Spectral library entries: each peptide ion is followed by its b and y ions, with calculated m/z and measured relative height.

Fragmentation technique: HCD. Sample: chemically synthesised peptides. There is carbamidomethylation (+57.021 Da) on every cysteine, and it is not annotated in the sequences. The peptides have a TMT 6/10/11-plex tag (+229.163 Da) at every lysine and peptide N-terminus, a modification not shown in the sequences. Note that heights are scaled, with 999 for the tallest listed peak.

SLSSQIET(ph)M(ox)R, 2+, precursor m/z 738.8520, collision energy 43
  175.1190:689 (y1)
  317.2022:699 (b1)
  322.1544:110 (y2)
  430.2863:430 (b2)
  517.3184:480 (b3)
  604.3503:450 (b4)
  732.4089:999 (b5)
  845.4930:340 (b6)
  974.5356:120 (b7)

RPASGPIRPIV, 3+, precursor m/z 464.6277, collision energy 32
  118.0863:360 (y1)
  193.6393:400 (b1^2)
  231.1703:80 (y2)
  277.6842:120 (b3^2)
  321.2003:320 (b4^2)
  328.2231:400 (y3)
  347.7342:719 (y6^2)
  349.7110:959 (b5^2)
  376.2449:120 (y7^2)
  386.2713:240 (b1)
  398.2374:320 (b6^2)
  454.7794:999 (b7^2)
  455.2794:719 (y9^2)
  484.3242:240 (y4)
  503.8058:120 (y10^2)
  532.8300:400 (b8^2)
  597.4083:320 (y5)
  694.4610:639 (y6)
  751.4825:599 (y7)
  838.5145:440 (y8)
  909.5516:80 (y9)
  1006.6044:200 (y10)

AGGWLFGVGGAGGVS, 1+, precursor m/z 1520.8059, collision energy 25
  301.2073:50 (b1)
  358.2288:30 (b2)
  415.2502:50 (b3)
  504.2412:40 (y7)
  601.3296:300 (b4)
  603.3097:30 (y8)
  660.3311:90 (y9)
  714.4136:599 (b5)
  807.3995:120 (y10)
  861.4821:779 (b6)
  918.5035:390 (b7)
  920.4836:50 (y11)
  1017.5719:999 (b8)
  1074.5934:260 (b9)
  1131.6149:180 (b10)
  1202.6520:410 (b11)
  1220.6058:20 (y14)
  1259.6735:150 (b12)
  1316.6949:150 (b13)
  1415.7633:440 (b14)

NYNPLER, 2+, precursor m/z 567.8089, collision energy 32
  175.1190:999 (y1)
  344.2131:250 (b1)
  507.2765:125 (b2)
  621.3194:749 (b3)
  960.4988:250 (b6)

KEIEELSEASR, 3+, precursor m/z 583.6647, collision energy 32
  175.1190:509 (y1)
  262.1510:50 (y2)
  294.2177:190 (b1^2)
  333.1881:559 (y3)
  358.7390:999 (b2^2)
  415.2810:470 (b3^2)
  462.2307:70 (y4)
  479.8023:589 (b4^2)
  544.3236:879 (b5^2)
  549.2627:240 (y5)
  600.8657:450 (b6^2)
  644.3817:360 (b7^2)
  662.3468:210 (y6)
  708.9030:719 (b8^2)
  716.4707:10 (b2)
  744.4215:340 (b9^2)
  787.9375:240 (b10^2)
  791.3893:170 (y7)
  829.5547:10 (b3)
  920.4319:190 (y8)
  958.5974:10 (b4)
  1033.5160:130 (y9)
  1087.6399:20 (b5)
  1162.5586:70 (y10)

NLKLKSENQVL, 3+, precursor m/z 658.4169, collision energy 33
  132.1019:285 (y1)
  231.1703:428 (y2)
  344.2131:285 (b1)
  407.7812:428 (b3^2)
  464.3232:285 (b4^2)
  642.9521:571 (b5^2)
  686.4682:143 (b6^2)
  750.9895:428 (b7^2)
  758.9768:143 (y9^2)
  808.0109:571 (b8^2)
  815.5188:143 (y10^2)
  872.0402:999 (b9^2)

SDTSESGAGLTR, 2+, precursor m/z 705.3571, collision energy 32
  175.1190:609 (y1)
  276.1666:80 (y2)
  317.2022:180 (b1)
  389.2507:20 (y3)
  432.2292:999 (b2)
  446.2722:50 (y4)
  517.3093:20 (y5)
  533.2769:160 (b3)
  574.3307:70 (y6)
  620.3089:120 (b4)
  661.3628:470 (y7)
  749.3515:440 (b5)
  790.4053:80 (y8)
  836.3835:110 (b6)
  877.4374:170 (y9)
  893.4050:150 (b7)
  964.4421:290 (b8)
  978.4850:809 (y10)
  1021.4636:519 (b9)
  1093.5120:200 (y11)
  1134.5476:270 (b10)
  1235.5953:240 (b11)